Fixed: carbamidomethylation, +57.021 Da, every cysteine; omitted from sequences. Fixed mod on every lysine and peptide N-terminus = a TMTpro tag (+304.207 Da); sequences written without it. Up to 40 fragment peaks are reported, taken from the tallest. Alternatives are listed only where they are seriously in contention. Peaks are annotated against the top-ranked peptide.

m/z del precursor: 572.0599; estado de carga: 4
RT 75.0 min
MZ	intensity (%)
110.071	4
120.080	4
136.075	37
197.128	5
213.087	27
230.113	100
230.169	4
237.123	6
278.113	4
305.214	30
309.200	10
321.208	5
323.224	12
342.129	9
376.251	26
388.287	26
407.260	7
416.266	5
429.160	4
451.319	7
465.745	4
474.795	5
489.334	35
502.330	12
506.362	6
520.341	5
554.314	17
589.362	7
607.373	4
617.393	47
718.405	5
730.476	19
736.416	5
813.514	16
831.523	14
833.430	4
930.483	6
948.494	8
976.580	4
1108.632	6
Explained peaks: y2 (230.11) | b1 (376.25) | b2 (489.33) | b3 (617.39) | b4 (730.48) | b5 (831.52) | b7 (1108.63) | y2-NH3 (213.09) | y6-NH3 (948.49) | b5-H2O (813.51) | b6-H2O (976.58) | YN internal (278.11) | PDE internal (342.13) | PDES internal (429.16) | SK-H2O internal (502.33) | SK internal (520.34) | SSK-H2O internal (589.36) | SSK internal (607.37) | ESSK internal (736.42) | Y immonium (136.08) | whole tag (305.21)
Likeliest peptide: AIQLTYNPDESSKPN 0.99
Chemical formula: C88[13C]14H163N21[15N]4O33 | Precursor error: -4.0 ppm | Explained intensity: 75% | Backbone bonds with an ion: 7 of 14 | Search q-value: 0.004 | Termini: one end was not made by the enzyme | Residues the ladder does not order: Y6-N7, P8-K13, P14-N15

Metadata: The sample was prepared from Homo sapiens. The enzyme used for digestion was trypsin. Acquisition: HCD on Orbitrap Exploris 480.